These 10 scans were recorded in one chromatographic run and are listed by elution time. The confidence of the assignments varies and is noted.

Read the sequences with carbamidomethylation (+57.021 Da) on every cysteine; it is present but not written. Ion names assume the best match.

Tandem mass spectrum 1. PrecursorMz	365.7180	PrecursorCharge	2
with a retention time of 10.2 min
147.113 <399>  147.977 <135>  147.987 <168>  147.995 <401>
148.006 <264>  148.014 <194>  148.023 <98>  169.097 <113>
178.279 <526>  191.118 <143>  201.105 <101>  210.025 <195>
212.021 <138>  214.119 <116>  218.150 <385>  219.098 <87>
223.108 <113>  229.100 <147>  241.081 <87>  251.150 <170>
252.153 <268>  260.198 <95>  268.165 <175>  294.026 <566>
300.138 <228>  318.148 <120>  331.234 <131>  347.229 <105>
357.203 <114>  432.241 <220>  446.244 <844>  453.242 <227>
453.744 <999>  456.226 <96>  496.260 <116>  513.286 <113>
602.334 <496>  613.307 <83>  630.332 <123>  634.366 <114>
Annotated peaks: 147.113 [y1]; 218.150 [y2]; 446.244 [y4]; 602.334 [y6]; 513.286 [b5]; 169.097 [b2-NH3]; 268.165 [b3-NH3]; 496.260 [b5-NH3]; 357.203 [precursor-NH3++]; 300.138 [internal PMA]
First choice: KGVPMAK
How sure: 0.95
Modified residues: none; Molecular formula: C32H59N9O8S; Share of listed intensity explained: 32%; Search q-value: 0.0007

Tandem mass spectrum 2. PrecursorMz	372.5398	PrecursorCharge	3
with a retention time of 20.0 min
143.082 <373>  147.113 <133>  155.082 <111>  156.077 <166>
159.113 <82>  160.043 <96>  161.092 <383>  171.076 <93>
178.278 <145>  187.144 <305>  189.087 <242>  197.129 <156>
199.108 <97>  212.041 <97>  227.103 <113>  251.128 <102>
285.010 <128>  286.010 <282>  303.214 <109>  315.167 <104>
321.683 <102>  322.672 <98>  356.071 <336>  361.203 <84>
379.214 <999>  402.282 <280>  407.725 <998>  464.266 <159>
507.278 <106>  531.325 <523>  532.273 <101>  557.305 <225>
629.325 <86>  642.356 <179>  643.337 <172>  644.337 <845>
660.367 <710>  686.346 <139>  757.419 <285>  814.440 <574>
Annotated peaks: 147.113 [y1]; 303.214 [y2]; 402.282 [y3]; 531.325 [y4]; 660.367 [y5]; 757.419 [y6]; 379.214 [y6++]; 814.440 [y7]; 407.725 [y7++]; 464.266 [y8++]; 189.087 [b2]; 642.356 [y5-H2O]; 643.337 [y5-NH3]; 321.683 [y5-H2O++]; 171.076 [b2-H2O]; 161.092 [a2]; 155.082 [internal GP]; 199.108 [internal PE-CO]; 227.103 [internal PE]
First choice: STLGPEEVRK
How sure: 0.99
Modified residues: none; Molecular formula: C47H82N14O17; Share of listed intensity explained: 61%; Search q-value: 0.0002

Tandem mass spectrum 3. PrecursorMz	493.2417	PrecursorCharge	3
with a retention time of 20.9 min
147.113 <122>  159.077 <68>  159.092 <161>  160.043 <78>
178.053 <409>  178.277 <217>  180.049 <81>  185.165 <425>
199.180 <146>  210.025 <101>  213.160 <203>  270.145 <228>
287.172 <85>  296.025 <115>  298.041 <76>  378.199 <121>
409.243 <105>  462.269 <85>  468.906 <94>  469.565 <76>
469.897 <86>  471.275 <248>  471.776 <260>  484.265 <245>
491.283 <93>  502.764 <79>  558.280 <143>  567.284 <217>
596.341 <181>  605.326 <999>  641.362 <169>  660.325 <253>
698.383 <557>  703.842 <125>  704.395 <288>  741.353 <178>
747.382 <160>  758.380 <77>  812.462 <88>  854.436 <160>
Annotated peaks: 147.113 [y1]; 747.382 [y6]; 502.764 [y8++]; 567.284 [y9++]; 660.325 [y10++]; 703.842 [y11++]; 469.565 [y11+++]; 159.077 [b2]; 558.280 [y9-H2O++]; 159.092 [Imm-W]; 469.897 [y11+++ isotope]
First choice: ASWEEKPREMSK
How sure: 0.99
Modified residues: none; Molecular formula: C63H100N18O21S; Share of listed intensity explained: 20%; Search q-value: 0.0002; Source protein: Tyrosine-protein phosphatase non-receptor type 13 (PTPN13, Q12923)

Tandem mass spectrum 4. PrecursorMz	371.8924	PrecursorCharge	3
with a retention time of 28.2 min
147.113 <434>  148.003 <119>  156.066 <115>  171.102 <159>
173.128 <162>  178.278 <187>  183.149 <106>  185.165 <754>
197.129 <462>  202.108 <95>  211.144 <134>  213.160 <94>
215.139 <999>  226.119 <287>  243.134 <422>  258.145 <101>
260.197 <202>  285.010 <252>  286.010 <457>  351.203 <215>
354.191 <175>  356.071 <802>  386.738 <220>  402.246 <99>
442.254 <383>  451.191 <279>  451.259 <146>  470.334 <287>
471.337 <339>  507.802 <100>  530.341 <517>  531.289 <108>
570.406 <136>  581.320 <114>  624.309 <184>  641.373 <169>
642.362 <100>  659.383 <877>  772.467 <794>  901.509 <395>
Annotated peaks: 147.113 [y1]; 260.197 [y2]; 530.341 [y4]; 659.383 [y5]; 772.467 [y6]; 386.738 [y6++]; 901.509 [y7]; 451.259 [y7++]; 507.802 [y8++]; 213.160 [b2]; 641.373 [y5-H2O]; 642.362 [y5-NH3]; 442.254 [y7-H2O++]; 185.165 [a2]; 215.139 [internal IE-CO]; 243.134 [internal IE]
First choice: VIELENRLK
How sure: 0.99
Modified residues: none; Molecular formula: C49H88N14O15; Share of listed intensity explained: 55%; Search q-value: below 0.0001; Source protein: Centlein (Cntln, A2AM05)

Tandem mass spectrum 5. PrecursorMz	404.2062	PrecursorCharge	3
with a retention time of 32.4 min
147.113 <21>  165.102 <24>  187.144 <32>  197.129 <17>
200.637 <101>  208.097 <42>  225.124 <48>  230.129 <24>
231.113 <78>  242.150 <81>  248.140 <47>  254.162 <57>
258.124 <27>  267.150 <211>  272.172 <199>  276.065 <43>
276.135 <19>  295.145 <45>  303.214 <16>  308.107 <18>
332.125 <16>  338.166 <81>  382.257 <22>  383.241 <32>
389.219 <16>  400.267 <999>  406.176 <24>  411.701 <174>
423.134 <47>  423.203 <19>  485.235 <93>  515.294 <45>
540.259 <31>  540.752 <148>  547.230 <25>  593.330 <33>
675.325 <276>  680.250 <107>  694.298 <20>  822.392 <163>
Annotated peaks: 147.113 [y1]; 303.214 [y2]; 400.267 [y3]; 200.637 [y3++]; 515.294 [y4]; 675.325 [y5]; 338.166 [y5++]; 822.392 [y6]; 411.701 [y6++]; 485.235 [y7++]; 242.150 [b2]; 389.219 [b3]; 382.257 [y3-H2O]; 383.241 [y3-NH3]; 540.259 [y8-H2O++]; 540.752 [y8-NH3++]; 225.124 [b2-NH3]; 248.140 [internal QF-CO]; 254.162 [internal PR]; 267.150 [internal FF-CO]; 276.065 [internal CD]; 276.135 [internal QF]; 295.145 [internal FF]; 308.107 [internal FC]; 423.134 [internal FCD]; 423.203 [internal QFF]
First choice: LQFFCDPRK
How sure: 0.99
Modified residues: only the fixed ones; Molecular formula: C55H83N15O14S; Share of listed intensity explained: 81%; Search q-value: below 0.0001; Source protein: Acylglycerol kinase, mitochondrial (AGK, Q53H12)

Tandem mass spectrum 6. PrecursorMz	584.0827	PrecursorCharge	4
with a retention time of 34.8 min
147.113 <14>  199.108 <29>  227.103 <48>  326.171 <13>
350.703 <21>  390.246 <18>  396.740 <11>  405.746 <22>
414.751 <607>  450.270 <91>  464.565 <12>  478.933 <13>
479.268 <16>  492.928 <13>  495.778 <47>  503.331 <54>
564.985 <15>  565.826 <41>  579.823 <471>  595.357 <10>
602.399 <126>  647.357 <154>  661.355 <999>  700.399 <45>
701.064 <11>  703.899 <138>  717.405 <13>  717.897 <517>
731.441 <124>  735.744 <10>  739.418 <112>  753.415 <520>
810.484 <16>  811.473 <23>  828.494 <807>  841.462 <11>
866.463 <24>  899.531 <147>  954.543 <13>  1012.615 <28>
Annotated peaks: 147.113 [y1]; 390.246 [y3]; 503.331 [y4]; 602.399 [y5]; 731.441 [y6]; 828.494 [y7]; 414.751 [y7++]; 899.531 [y8]; 450.270 [y8++]; 1012.615 [y9]; 495.778 [b9++]; 579.823 [b11++]; 661.355 [b12++]; 717.897 [b13++]; 478.933 [b13+++]; 753.415 [b14++]; 866.463 [b16++]; 810.484 [y7-H2O]; 811.473 [y7-NH3]; 405.746 [y7-H2O++]; 199.108 [internal TP]; 227.103 [internal PE]; 326.171 [internal PEV]; 595.357 [internal PEVLR]; 479.268 [b13+++ isotope]
First choice: SFRRSVVGTPAYLAPEVLRSK
How sure: 0.99
Modified residues: none; Molecular formula: C105H173N31O29; Share of listed intensity explained: 89%; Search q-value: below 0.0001

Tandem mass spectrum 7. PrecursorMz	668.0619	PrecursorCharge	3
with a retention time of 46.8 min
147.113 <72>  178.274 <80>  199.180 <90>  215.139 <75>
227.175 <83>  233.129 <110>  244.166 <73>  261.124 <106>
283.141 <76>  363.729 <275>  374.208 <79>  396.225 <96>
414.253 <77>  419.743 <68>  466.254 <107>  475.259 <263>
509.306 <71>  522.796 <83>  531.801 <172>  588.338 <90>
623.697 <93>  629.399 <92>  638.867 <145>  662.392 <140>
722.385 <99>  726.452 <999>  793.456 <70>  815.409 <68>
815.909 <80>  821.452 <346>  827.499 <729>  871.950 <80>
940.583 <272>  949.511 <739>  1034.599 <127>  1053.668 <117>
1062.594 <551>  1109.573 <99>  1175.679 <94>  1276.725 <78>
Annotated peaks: 147.113 [y1]; 629.399 [y6]; 726.452 [y7]; 363.729 [y7++]; 827.499 [y8]; 414.253 [y8++]; 940.583 [y9]; 1053.668 [y10]; 722.385 [b6]; 821.452 [b7]; 949.511 [b8]; 475.259 [b8++]; 1062.594 [b9]; 531.801 [b9++]; 1175.679 [b10]; 588.338 [b10++]; 1276.725 [b11]; 638.867 [b11++]; 466.254 [b8-H2O++]; 522.796 [b9-H2O++]; 793.456 [a7]; 1034.599 [a9]; 662.392 [precursor-NH3+++]; 199.180 [internal LL-CO]; 215.139 [internal TL]; 227.175 [internal LL]; 283.141 [internal PAN]; 396.225 [internal PANL]; 509.306 [internal PANLL]
First choice: TTLRYSVQLLTPANLLAK
How sure: 0.90
Modified residues: none; Molecular formula: C91H156N24O26; Share of listed intensity explained: 87%; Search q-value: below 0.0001

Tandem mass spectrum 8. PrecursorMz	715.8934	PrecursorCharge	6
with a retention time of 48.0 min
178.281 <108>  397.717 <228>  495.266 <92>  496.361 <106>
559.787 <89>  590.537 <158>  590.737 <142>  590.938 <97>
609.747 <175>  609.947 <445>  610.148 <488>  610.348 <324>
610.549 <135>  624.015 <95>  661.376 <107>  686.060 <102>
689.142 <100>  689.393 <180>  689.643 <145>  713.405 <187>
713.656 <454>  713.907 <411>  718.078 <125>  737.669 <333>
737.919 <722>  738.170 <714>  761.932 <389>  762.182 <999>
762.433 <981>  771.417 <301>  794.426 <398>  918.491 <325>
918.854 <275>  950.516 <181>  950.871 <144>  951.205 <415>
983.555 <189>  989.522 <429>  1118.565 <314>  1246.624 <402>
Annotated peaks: 794.426 [y6]; 397.717 [y6++]; 950.516 [y8]; 950.871 [y26+++]; 496.361 [b4]; 771.417 [b6]; 918.491 [b7]; 989.522 [b8]; 495.266 [b8++]; 1118.565 [b9]; 559.787 [b9++]; 1246.624 [b10]; 951.205 [y26+++ isotope]
First choice: RLLLCDFAEQPPPPPLWIRPPGVAHAGQLLGVPEQHRK
How sure: 0.60

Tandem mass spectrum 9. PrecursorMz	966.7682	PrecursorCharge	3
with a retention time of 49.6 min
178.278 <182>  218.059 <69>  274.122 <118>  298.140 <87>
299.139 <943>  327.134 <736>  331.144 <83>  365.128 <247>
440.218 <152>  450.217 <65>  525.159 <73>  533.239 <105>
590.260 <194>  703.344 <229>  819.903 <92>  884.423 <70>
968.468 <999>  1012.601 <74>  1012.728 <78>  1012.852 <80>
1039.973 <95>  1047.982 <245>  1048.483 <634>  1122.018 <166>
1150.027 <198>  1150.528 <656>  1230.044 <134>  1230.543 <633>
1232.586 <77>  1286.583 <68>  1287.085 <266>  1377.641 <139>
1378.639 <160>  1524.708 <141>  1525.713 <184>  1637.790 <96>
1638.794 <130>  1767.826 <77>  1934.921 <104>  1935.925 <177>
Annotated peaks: 533.239 [y4]; 590.260 [y5]; 703.344 [y6]; 1377.641 [y12]; 1524.708 [y13]; 1637.790 [y14]; 1934.921 [y17]; 1047.982 [y18++]; 1150.027 [y20++]; 1230.044 [y21++]; 1286.583 [y22++]; 327.134 [b2]; 440.218 [b3]; 299.139 [a2]; 298.140 [internal PAE]; 331.144 [internal LCG]; 365.128 [internal CGF]; 525.159 [internal CGFC]; 1378.639 [y12 isotope]; 1525.713 [y13 isotope]; 1638.794 [y14 isotope]; 1935.925 [y17 isotope]
First choice: YYLCGFCPAELFTNTRSDLGPCEK
How sure: 0.90
Modified residues: only the fixed ones; Molecular formula: C127H188N32O40S3; Share of listed intensity explained: 51%; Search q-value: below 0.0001

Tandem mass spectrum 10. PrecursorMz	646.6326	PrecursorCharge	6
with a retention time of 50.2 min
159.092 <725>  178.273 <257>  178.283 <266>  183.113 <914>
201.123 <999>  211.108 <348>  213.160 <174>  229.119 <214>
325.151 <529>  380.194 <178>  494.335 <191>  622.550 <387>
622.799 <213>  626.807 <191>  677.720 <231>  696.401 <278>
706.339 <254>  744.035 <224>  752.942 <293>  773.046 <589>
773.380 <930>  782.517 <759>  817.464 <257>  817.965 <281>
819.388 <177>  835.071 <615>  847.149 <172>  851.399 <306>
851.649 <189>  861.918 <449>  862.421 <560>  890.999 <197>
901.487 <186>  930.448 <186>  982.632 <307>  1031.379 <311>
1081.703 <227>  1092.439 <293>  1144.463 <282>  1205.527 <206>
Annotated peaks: 1092.439 [y10]; 1205.527 [y11]; 861.918 [y16++]; 930.448 [y17++]; 706.339 [y19+++]; 744.035 [y20+++]; 773.046 [y21+++]; 835.071 [y22+++]; 229.119 [b2]; 211.108 [b2-H2O]; 325.151 [b4-H2O]; 201.123 [a2]; 773.380 [y21+++ isotope]; 862.421 [y16++ isotope]
First choice: EVGGMEMAHEGMIWSLAWHPLGHILCSGSNDHTSK
How sure: 0.90
Modified residues: only the fixed ones; Molecular formula: C167H252N48O51S4; Share of listed intensity explained: 45%; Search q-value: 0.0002

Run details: The study's record names Homo sapiens and Mus musculus. The digesting enzyme was trypsin. Measured on Orbitrap Fusion Lumos (HCD).